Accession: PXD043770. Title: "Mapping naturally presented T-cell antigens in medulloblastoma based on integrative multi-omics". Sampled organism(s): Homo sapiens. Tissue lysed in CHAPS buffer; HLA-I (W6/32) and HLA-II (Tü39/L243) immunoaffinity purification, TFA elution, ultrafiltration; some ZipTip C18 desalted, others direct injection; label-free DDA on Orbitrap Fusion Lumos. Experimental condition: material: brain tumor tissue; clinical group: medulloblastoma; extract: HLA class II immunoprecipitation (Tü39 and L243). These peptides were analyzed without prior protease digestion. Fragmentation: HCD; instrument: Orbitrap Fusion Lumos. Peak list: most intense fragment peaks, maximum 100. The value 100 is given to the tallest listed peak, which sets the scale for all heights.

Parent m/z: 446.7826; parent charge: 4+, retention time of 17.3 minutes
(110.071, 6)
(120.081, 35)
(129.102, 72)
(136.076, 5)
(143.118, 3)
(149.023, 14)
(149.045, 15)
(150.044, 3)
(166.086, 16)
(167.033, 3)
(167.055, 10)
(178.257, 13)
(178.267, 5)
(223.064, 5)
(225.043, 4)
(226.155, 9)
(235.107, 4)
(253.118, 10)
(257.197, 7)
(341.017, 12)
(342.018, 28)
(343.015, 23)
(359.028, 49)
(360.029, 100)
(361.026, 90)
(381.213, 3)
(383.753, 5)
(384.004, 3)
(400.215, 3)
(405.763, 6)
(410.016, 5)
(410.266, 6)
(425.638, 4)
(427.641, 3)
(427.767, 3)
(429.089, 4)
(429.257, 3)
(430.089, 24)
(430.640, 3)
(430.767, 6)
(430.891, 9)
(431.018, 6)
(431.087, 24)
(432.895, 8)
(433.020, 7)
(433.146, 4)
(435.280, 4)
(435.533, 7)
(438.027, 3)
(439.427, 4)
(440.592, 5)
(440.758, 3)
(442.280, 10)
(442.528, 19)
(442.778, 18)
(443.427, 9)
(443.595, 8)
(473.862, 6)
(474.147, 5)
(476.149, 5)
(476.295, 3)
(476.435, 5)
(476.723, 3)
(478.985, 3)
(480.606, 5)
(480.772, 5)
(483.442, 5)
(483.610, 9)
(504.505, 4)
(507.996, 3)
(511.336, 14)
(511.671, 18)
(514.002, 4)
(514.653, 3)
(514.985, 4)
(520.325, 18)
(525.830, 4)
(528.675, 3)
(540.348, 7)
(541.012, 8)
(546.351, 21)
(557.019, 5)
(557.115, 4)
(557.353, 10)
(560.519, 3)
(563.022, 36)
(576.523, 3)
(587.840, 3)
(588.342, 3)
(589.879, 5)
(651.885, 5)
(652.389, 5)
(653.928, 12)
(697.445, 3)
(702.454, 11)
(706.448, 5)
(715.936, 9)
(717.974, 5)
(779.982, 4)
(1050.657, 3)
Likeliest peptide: PKKKKKRFSFKKSF (almost certain, 99%)
Mods: none | Chemical formula: C86H142N24O17 | Error: +1.6 ppm | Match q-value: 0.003 | Source protein: Myristoylated alanine-rich C-kinase substrate (MARCKS, P29966) | Position in protein: 151-164 | Residues the ladder does not order: K6-K11
Peak labels: Imm-F at 120.081, y1 at 166.086, b2 at 226.155, y2-H2O at 235.107, y2 at 253.118, y3 at 381.213, precursor-H2O++++ at 442.280, precursor-NH3++++ at 442.528, precursor-NH3++++ M+1 at 442.778, b12+++ at 511.336, b12+++ M+1 at 511.671, y12+++ at 520.325, b13+++ at 540.348, y13+++ at 563.022, y9++ at 587.840, y9++ M+1 at 588.342, y10++ at 651.885, y10++ M+1 at 652.389, b11++ at 702.454, y11++ at 715.936, y12++ at 779.982